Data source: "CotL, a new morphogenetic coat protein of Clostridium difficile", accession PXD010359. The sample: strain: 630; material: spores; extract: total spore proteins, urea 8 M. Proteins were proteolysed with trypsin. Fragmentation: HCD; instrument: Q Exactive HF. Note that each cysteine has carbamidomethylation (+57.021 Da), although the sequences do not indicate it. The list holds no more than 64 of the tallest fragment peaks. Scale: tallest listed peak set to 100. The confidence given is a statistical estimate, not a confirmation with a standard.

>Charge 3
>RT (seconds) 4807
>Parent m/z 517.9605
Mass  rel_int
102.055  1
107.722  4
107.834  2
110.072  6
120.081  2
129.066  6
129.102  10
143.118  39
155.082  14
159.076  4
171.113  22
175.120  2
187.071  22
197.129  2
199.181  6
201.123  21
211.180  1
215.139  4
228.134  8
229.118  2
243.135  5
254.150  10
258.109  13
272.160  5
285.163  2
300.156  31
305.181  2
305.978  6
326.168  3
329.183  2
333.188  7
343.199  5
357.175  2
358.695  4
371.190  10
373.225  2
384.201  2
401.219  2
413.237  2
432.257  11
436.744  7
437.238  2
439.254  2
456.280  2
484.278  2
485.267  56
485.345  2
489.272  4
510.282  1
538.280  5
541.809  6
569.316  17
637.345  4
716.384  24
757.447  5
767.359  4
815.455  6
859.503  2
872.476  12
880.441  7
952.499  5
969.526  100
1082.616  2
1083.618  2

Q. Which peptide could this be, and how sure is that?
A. VAGELLPGVFHVSAR
Probability: 0.99
Other candidates: none found

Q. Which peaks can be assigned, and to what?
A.
  102.055 imm E
  110.072 imm H
  120.081 imm F
  129.066 int. AG
  143.118 a2
  155.082 int. PG
  159.076 int. SA
  171.113 b2
  175.120 y1
  187.071 int. GE
  215.139 int. EL-CO
  228.134 b3
  243.135 int. EL
  254.150 int. PGV
  258.109 int. AGE
  285.163 y5(2+)
  300.156 int. GEL
  329.183 a4
  333.188 y3
  357.175 b4
  358.695 y6(2+)
  371.190 int. AGEL
  384.201 int. VFH
  401.219 int. PGVF
  413.237 int. GELL
  432.257 y4
  436.744 y8(2+)
  485.267 y9(2+)
  538.280 int. PGVFH
  541.809 y10(2+)
  569.316 y5
  637.345 int. PGVFHV
  716.384 y6
  815.455 y7
  872.476 y8
  952.499 y9-NH3
  969.526 y9
  1082.616 y10
  1083.618 y10 isotope

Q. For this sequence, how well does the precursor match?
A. Computed m/z 517.9596, giving +1.8 ppm error.

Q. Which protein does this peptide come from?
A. Pyruvate:ferredoxin oxidoreductase (pfo, Q183B6), residues 100 to 114.